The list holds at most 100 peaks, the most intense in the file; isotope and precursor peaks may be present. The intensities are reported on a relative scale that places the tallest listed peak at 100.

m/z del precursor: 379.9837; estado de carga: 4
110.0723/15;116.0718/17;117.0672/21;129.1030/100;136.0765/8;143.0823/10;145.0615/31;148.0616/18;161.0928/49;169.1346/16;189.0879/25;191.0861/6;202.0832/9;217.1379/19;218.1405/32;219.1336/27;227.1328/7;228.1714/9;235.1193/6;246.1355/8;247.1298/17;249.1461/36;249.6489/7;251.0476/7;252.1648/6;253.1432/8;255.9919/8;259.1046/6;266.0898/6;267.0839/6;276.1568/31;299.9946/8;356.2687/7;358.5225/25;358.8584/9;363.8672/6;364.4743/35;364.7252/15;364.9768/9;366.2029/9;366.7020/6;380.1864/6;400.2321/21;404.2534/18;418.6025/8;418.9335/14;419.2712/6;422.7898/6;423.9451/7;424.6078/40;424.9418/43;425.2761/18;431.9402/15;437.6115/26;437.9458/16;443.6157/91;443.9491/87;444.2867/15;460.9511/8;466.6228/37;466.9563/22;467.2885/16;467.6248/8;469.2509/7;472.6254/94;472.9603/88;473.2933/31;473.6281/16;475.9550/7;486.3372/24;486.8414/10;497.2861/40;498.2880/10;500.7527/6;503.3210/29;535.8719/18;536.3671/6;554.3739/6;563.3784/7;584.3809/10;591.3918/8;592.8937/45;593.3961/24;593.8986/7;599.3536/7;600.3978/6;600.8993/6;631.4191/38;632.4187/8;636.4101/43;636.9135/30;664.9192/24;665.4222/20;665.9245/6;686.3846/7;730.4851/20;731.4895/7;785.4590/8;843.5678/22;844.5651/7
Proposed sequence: TSGSNVKIVKVKKE [0.99]
Modified residues: none
Theoretical neutral mass: 1515.8984 Da
Explained intensity: 58%
Bond coverage: 13 of 13
Source protein: ATP synthase F(1) complex subunit epsilon, mitochondrial (ATP5F1E, P56381)
Location: 38-51
Protein's organism: Homo sapiens
Measured neutral mass: 1515.906 Da
Residues whose order the peaks leave open: none
Fragment matches: internal SG-CO = 117.0672; internal SG = 145.0615; y1 = 148.0616; a2 = 161.0928; b2 = 189.0879; internal SN = 202.0832; internal VK = 228.1714; y4++ = 252.1648; internal GSN = 259.1046; y2 = 276.1568; internal KVK = 356.2687; y3 = 404.2534; y11+++ = 424.6078; y11+++ M+1 = 424.9418; y11+++ M+2 = 425.2761; y12+++ = 443.6157; y12+++ M+1 = 443.9491; y12+++ M+2 = 444.2867; y13+++ = 472.6254; y13+++ M+1 = 472.9603; y13+++ M+2 = 473.2933; y13+++ M+3 = 473.6281; y8++ = 486.3372; y8++ M+1 = 486.8414; y4 = 503.3210; y9++ = 535.8719; y10-NH3++ = 584.3809; y10++ = 592.8937; y10++ M+1 = 593.3961; y10++ M+2 = 593.8986; y5 = 631.4191; y5 M+1 = 632.4187; y11++ = 636.4101; y11++ M+1 = 636.9135; y12++ = 664.9192; y12++ M+1 = 665.4222; y12++ M+2 = 665.9245; y6 = 730.4851; y6 M+1 = 731.4895; y7 = 843.5678; y7 M+1 = 844.5651

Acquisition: The material is from Homo sapiens. Fragmentation was done with HCD.